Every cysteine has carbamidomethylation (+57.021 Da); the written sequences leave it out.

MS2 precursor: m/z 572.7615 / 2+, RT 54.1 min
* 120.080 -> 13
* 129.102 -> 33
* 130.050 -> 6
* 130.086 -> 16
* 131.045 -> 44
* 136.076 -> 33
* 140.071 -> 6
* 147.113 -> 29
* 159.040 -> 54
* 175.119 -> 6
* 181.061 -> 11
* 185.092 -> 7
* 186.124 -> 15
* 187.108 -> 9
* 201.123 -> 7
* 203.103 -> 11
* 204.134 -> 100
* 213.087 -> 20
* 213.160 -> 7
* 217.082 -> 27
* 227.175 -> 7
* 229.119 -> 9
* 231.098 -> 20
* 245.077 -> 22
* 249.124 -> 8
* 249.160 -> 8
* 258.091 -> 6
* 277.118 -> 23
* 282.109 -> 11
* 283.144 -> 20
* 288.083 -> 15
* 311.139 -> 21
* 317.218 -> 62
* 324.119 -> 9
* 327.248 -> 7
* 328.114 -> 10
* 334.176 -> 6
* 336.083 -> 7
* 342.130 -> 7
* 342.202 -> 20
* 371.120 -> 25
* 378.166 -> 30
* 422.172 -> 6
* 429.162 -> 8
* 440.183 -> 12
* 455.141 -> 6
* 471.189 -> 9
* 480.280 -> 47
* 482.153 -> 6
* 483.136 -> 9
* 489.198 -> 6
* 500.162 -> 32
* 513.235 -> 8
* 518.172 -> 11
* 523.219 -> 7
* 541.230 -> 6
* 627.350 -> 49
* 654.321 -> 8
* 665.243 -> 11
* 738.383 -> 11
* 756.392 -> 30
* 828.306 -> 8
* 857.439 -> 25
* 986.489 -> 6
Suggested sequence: [+43.0058]-DETEFYLGK (confidence 0.99)
Theoretical neutral mass: 1143.5084 Da
Precursor mass error: +0.0 ppm
Intensity explained: 76%
Backbone bonds with an ion: 8 of 8
Protein: Large ribosomal subunit protein eL33 (RPL35A, P18077)
Residues: 37-45
Neutral mass: 1143.508 Da
Order not fixed by the main ion series: none
Marked peaks:
* 120.080 = F immonium
* 129.102 = y_1-H2O
* 130.086 = y_1-NH3
* 131.045 = a_1
* 136.076 = Y immonium
* 147.113 = y_1
* 159.040 = b_1
* 186.124 = y_2-H2O
* 187.108 = y_2-NH3
* 203.103 = internal ET-CO
* 204.134 = y_2
* 213.087 = internal ET-H2O
* 231.098 = internal ET
* 249.124 = internal EF-CO
* 277.118 = internal EF
* 283.144 = internal FY-CO
* 288.083 = b_2
* 311.139 = internal FY
* 317.218 = y_3
* 334.176 = internal YLG
* 371.120 = b_3-H2O
* 378.166 = internal TEF
* 422.172 = internal EFY-H2O
* 440.183 = internal EFY
* 480.280 = y_4
* 500.162 = b_4-H2O
* 518.172 = b_4
* 541.230 = internal TEFY
* 627.350 = y_5
* 665.243 = b_5
* 738.383 = y_6-H2O
* 756.392 = y_6
* 828.306 = b_6
* 857.439 = y_7
* 986.489 = y_8

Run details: Species sampled: Homo sapiens. Proteins were digested with trypsin. Fragment ions were generated by HCD.